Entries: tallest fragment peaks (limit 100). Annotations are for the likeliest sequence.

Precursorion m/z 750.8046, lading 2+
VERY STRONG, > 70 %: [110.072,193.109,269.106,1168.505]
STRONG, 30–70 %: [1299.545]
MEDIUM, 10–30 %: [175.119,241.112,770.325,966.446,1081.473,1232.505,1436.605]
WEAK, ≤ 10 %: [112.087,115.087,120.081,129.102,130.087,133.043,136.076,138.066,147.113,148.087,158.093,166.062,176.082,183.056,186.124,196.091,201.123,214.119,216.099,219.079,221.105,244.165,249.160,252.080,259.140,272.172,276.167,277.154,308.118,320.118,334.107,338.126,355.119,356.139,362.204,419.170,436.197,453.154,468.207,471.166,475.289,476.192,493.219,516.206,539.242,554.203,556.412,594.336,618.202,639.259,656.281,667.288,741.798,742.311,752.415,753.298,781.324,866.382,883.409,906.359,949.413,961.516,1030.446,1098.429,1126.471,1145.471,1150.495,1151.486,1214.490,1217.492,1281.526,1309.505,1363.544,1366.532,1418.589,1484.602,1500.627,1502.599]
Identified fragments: y1 (175.119) | y2 (276.167) | y3 (436.197) | y4 (493.219) | y5 (656.281) | y6 (770.325) | y7 (883.409) | y8 (1030.446) | y9 (1145.471) | y10 (1232.505) | y11 (1363.544) | b2 (269.106) | b3 (356.139) | b4 (471.166) | b5 (618.202) | y1-NH3 (158.093) | y2-NH3 (259.140) | y3-NH3 (419.170) | y4-NH3 (476.192) | y5-NH3 (639.259) | y6-NH3 (753.298) | y7-NH3 (866.382) | y8-CH4SO (966.446) | y9-CH4SO (1081.473) | y10-CH4SO (1168.505) | y10-H2O (1214.490) | y11-CH4SO (1299.545) | b3-H2O (338.126) | b4-H2O (453.154) | b5-CH4SO (554.203) | b6-CH4SO (667.288) | b7-CH4SO (781.324) | a2 (241.112) | precursor-H2O(2+) (741.798) | int MS (219.079) | int MSD (334.107) | Imm-H (110.072) | Imm-R-NH3 (112.087) | Imm-C(cam) (133.043) | Imm-Y (136.076)
Candidate peptides:
- HMSDM[+15.9949]LNYGC[+57.0215]TR (confidence 0.99)
Error: -0.6 ppm; Share of listed intensity explained: 68%; Cleavages seen: 11 of 11; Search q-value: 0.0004; Precursor neutral mass: 1499.595 Da

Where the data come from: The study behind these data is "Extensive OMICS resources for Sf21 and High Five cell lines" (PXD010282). Organisms in this study: Spodoptera frugiperda and Trichoplusia ni. Sample details: strain: Sf21; material: cells; extract: tryptic peptides, high pH reversed-phase prefractionated; method: MaxQuant Andromeda peak list, HCD FTMS. The digest was prepared with trypsin. Charge deconvolution was applied to those fragments whose charge was readable.